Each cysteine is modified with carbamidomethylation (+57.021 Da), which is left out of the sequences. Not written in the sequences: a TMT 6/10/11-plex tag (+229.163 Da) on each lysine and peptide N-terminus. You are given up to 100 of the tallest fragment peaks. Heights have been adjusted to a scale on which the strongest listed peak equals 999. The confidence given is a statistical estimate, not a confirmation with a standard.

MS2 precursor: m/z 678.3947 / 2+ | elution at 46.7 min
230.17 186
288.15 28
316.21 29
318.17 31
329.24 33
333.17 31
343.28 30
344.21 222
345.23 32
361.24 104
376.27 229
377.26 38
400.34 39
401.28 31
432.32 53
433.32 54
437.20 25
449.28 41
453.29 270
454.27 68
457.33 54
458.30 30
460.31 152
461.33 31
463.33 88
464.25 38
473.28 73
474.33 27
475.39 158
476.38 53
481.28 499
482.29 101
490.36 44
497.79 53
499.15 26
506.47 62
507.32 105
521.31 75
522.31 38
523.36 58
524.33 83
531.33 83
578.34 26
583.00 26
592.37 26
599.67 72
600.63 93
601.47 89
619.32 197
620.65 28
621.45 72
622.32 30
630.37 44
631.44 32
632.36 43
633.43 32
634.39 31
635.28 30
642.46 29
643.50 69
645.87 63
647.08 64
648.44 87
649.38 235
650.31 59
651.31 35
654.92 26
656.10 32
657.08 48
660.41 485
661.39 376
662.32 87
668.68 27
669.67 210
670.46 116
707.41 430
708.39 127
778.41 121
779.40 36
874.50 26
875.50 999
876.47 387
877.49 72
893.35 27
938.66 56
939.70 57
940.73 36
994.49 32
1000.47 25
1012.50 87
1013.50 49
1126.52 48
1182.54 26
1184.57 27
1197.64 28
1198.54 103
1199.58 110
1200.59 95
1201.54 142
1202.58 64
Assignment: NHPAPFSK (99%)
Modifications: only the fixed ones; Formula: C57[13C]8H100N14[15N]2O15; Precursor mass error: -1.1 ppm; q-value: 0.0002; Measured neutral mass: 1354.775 Da; Stretches of unproven order: P5-F6
Peaks accounted for: 316.21: a1 | 344.21: b1 | 376.27: y1 | 377.26: y1 M+1 | 453.29: a2 | 463.33: y2 | 481.28: b2 | 482.29: b2 M+1 | 578.34: b3 | 592.37: y3-H2O | 632.36: b4-NH3 | 649.38: b4 | 650.31: b4 M+1 | 669.67: precursor-H2O++ | 707.41: y4 | 708.39: y4 M+1 | 778.41: y5 | 779.40: y5 M+1 | 875.50: y6 | 876.47: y6 M+1 | 994.49: y7-H2O | 1012.50: y7 | 1013.50: y7 M+1

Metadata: Organisms in this study: Homo sapiens and Bos taurus. Sample conditions: strain: HEK293T; material: cultured cells; extract: tryptic peptides, high-pH reversed-phase fraction; fraction: 14. Protease used: trypsin. The fragmentation method was CID, and the measurements were made on Orbitrap Fusion Lumos. Fragments were measured at unit resolution, so match them within 0.5 m/z.